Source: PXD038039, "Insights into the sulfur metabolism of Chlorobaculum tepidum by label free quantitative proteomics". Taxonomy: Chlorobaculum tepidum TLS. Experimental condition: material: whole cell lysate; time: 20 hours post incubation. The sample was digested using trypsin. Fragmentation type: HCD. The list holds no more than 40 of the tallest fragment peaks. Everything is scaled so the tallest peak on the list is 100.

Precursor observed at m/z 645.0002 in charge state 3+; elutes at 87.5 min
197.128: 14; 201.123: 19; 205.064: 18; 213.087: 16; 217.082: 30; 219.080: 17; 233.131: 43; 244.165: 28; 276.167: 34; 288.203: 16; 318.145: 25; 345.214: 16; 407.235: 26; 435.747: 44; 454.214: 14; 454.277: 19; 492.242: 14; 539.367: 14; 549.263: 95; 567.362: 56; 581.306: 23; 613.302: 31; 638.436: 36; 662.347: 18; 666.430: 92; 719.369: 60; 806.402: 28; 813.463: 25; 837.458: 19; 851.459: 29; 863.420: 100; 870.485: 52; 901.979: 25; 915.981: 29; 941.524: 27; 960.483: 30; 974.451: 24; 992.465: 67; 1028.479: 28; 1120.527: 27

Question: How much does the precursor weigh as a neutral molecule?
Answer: 1931.979 Da = 3 × (m/z − 1.00728).

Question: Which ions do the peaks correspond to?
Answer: [(276.167, "y2 +TR"), (492.242, "y4 +SE"), (549.263, "y5 +G"), (662.347, "y6 +L"), (719.369, "y7 +G"), (806.402, "y8 +S"), (863.420, "y9 +G"), (992.465, "y10 +E"), (1120.527, "y12 +GA"), (454.277, "b4"), (567.362, "b5 +L"), (666.430, "b6 +V"), (813.463, "b7 +M(ox)"), (407.235, "b7++"), (870.485, "b8 +G"), (435.747, "b8++"), (941.524, "b9 +A"), (974.451, "y10-H2O"), (539.367, "a5"), (638.436, "a6"), (201.123, "TV internal"), (205.064, "M(ox)G internal"), (217.082, "SE internal")]

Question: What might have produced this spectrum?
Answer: RPTVLVM(ox)GAEGSGLGSETR (prob. 0.99)

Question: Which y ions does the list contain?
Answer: y2, y4, y5, y6, y7, y8, y9, y10 and y12.